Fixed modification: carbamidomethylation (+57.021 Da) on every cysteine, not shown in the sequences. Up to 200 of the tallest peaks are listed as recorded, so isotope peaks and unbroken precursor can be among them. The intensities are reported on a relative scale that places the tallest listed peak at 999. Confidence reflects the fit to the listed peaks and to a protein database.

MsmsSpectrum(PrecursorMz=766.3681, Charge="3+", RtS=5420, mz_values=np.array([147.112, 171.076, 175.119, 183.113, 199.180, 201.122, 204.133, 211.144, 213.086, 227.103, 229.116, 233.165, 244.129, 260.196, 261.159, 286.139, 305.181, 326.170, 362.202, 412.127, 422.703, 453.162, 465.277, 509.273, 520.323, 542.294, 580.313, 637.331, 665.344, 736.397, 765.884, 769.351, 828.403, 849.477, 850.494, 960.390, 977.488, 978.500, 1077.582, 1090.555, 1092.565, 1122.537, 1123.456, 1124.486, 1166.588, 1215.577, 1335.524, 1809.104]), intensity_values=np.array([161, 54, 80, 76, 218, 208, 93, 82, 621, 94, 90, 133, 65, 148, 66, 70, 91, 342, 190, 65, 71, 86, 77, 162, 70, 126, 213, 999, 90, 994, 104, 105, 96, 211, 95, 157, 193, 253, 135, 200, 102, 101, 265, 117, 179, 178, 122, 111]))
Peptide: GDSDIDKNDYPDLIVGAFGTGK
Posterior probability: 0.99
Precursor error: -1.5 ppm
From protein: Integrin alpha-8 (ITGA8, P53708)
Position in protein: 456-477
Protein's organism: Homo sapiens
Matched peaks:
* 637.331 = y(7)
* 736.397 = y(8)
* 213.086 = internal-PD
* 326.170 = internal-PDL
* 1123.456 = b(10)
* 580.313 = y(6)
* 849.477 = y(9)
* 201.122 = internal-DI-CO
* 362.202 = y(4)
* 509.273 = y(5)
* 147.112 = y(1)
* 960.390 = b(9)
* 1077.582 = y(11)
* 1335.524 = b(12)
* 204.133 = y(2)
* 305.181 = y(3)
* 229.116 = internal-DI
* 244.129 = internal-DK

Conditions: This sample is of Homo sapiens origin. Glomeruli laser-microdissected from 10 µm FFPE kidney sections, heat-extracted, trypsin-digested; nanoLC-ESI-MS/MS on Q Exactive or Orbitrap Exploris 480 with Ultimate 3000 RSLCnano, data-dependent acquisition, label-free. Recorded for this sample: material: kidney allograft glomeruli (laser-microdissected, FFPE). The proteins had been digested by trypsin.